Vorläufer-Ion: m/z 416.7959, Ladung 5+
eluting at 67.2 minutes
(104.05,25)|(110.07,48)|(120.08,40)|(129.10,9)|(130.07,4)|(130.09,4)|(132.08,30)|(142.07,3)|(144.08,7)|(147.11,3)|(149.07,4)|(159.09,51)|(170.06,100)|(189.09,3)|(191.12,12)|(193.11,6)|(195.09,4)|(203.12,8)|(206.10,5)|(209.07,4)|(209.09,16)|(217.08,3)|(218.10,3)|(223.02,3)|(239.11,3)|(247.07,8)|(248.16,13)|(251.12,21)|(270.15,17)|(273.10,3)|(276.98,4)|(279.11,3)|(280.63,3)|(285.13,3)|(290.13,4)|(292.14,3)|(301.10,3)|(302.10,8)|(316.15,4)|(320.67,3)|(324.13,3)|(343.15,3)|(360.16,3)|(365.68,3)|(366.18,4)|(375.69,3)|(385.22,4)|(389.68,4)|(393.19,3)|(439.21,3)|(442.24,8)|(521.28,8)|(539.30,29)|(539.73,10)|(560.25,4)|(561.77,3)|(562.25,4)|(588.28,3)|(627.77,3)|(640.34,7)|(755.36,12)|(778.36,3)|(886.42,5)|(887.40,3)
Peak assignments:
m/z 147.11: y(1)+ +K
m/z 248.16: y(2)+ +T
m/z 385.22: y(3)+ +H
m/z 193.11: y(3)++
m/z 442.24: y(4)+ +G
m/z 539.30: y(5)+ +P
m/z 270.15: y(5)++
m/z 640.34: y(6)+ +T
m/z 320.67: y(6)++
m/z 755.36: y(7)+ +D
m/z 886.42: y(8)+ +M
m/z 561.77: y(10)++ +HV
m/z 588.28: y(16)+++
m/z 129.10: y(1)-H2O+
m/z 130.09: y(1)-NH3+
m/z 521.28: y(5)-H2O+
m/z 290.13: a(2)+
m/z 189.09: internal DT-CO
m/z 195.09: internal GH
m/z 217.08: internal DT
m/z 239.11: internal HT
m/z 247.07: internal MD
m/z 251.12: internal MF-CO
m/z 279.11: internal MF
m/z 292.14: internal PGH
m/z 324.13: internal GHE
m/z 366.18: internal HEV
m/z 393.19: internal TPGH
m/z 104.05: immonium M
m/z 110.07: immonium H
m/z 120.08: immonium F
m/z 159.09: immonium W
Rank 1: WMFAGHEVHVMDTPGHTK - 99%
Modified residues: none | Formula: C93H134N26O25S2 | Backbone bonds with an ion: 10 of 17

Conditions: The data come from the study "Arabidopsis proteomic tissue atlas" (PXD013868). The sample is from Arabidopsis thaliana. The sample: strain: Columbia-0; genotype: wild type. The proteins had been digested by trypsin. Fragmentation by HCD; spectra measured on Q Exactive HF.